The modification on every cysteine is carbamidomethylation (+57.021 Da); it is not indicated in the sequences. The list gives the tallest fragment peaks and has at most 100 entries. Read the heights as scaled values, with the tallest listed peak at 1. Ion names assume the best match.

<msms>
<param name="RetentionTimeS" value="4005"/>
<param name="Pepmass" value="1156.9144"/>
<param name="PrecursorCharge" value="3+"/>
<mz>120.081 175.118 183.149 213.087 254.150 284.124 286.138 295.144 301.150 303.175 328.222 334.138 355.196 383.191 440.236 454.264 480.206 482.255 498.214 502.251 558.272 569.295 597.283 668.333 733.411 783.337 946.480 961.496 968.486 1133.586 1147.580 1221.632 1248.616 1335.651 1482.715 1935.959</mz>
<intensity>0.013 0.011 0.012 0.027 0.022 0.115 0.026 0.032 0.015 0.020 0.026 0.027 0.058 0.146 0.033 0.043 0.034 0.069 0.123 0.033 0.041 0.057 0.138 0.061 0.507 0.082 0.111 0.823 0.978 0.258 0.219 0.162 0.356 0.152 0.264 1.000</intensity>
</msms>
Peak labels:
y1 +R: 175.118
y2 +Q: 303.175
y3 +H: 440.236
y6 +PPV: 733.411
y8 +PM: 961.496
y10 +TA: 1133.586
y11 +D: 1248.616
y12 +S: 1335.651
y12 2+: 668.333
y13 +F: 1482.715
y18: 1935.959
y18 2+: 968.486
b5: 498.214
b6 +V: 597.283
b5-H2O: 480.206
a6: 569.295
PD internal: 213.087
PGV internal: 254.150
PDA internal: 284.124
DAV internal: 286.138
FF internal: 295.144
DAF internal: 334.138
VPDA internal: 383.191
PGVSL internal: 454.264
imm F: 120.081
Candidate: DVPDAVVDAFFFPIPGVSLFSDTAPMPPVHQR (90%)
Chemical formula: C162H238N38O45S | Calculated monoisotopic mass: 3467.7224 Da | Share of listed intensity explained: 86% | Bonds covered: 12 of 31 | Residues the ladder does not order: D1-A5, V7-I14, P15-L19, T23-A24, P25-M26, P27-V29

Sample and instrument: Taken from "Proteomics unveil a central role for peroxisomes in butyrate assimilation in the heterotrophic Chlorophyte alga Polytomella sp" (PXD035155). Derived from Polytomella sp. SAG 198.80. Proteolytic enzyme: trypsin. Measurements were performed with Q Exactive HF as the instrument.